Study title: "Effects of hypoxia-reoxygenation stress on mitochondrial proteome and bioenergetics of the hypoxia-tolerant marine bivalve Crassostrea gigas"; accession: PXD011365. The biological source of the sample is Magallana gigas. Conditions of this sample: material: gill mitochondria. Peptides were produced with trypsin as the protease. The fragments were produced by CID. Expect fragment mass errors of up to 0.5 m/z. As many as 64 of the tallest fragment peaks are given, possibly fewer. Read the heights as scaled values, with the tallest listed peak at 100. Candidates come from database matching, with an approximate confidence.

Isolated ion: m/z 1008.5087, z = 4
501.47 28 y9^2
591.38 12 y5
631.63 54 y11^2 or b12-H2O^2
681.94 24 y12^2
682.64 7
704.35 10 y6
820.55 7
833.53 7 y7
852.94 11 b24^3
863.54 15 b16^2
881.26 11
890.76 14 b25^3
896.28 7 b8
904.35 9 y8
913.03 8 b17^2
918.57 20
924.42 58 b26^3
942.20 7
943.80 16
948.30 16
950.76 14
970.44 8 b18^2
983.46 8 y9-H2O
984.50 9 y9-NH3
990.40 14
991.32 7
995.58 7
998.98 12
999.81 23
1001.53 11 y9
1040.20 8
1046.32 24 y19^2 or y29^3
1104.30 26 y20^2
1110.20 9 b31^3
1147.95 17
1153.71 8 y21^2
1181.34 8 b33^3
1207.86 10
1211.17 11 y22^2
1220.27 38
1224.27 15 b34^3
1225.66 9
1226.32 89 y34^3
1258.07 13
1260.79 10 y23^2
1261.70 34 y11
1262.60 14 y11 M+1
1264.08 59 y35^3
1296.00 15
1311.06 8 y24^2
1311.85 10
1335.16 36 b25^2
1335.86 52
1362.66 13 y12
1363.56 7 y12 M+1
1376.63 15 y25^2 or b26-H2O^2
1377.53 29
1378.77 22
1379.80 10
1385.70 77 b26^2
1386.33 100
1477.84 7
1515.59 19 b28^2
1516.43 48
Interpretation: IELPSNLEPGKTMTVDVDSSYAHALTPYPAEITQSQK [very high, 99%]
PTMs: none | Monoisotopic mass: 4029.9881 Da | Share of listed intensity explained: 59% | Cleavages seen: 19 of 36 | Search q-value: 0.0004 | Neutral mass: 4030.006 Da